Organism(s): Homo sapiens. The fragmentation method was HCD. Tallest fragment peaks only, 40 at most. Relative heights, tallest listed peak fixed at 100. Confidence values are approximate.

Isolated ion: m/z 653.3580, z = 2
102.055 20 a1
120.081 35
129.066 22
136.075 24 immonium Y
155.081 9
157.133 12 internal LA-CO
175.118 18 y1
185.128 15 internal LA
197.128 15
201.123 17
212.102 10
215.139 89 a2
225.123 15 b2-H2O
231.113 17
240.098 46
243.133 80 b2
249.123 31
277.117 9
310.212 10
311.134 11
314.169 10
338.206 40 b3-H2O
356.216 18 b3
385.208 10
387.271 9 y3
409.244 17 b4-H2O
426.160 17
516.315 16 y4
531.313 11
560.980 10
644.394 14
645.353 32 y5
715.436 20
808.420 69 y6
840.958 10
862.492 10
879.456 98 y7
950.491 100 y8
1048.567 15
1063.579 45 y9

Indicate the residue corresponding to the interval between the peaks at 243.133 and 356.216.
A difference of 113.083 is observed; it matches leucine or isoleucine (L/I), residue mass 113.084.

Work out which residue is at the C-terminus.
Arginine, written R.

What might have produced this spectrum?
ELLAAYEEVIR [99%]